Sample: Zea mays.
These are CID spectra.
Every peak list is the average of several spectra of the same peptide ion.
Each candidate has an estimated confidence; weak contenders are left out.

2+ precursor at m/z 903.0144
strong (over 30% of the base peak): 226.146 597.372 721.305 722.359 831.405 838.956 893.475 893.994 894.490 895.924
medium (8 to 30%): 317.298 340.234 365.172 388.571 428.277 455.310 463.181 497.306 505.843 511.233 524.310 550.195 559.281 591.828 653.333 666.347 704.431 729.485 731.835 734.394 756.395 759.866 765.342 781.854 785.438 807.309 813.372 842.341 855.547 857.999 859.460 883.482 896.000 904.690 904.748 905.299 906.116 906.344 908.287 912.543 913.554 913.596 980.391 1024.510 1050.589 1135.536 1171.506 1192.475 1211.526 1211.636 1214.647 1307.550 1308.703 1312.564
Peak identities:
y8	855.55
y8++	428.28
y9 +G	912.54
y12 +VC[Carbamidomethyl]H	1308.70
y16++	838.96
b2 +KP	226.15
b5 +IAS	497.31
b7 +VC[Carbamidomethyl]	756.40
b8 +H	893.48
y6-NH3	597.37
precursor-H2O++	893.99
precursor-NH3++	894.49
Candidate: KPIASVC[Carbamidomethyl]HGQLILAAAR
Certainty: 0.90
Could also be: -
PTMs: carbamidomethylation on C7
Molecular formula: C79H137N25O21S
Monoisotopic mass: 1804.0142 Da
Explained intensity: 29%
Stretches of unproven order: I3-S5, V6-C7, Q10-R17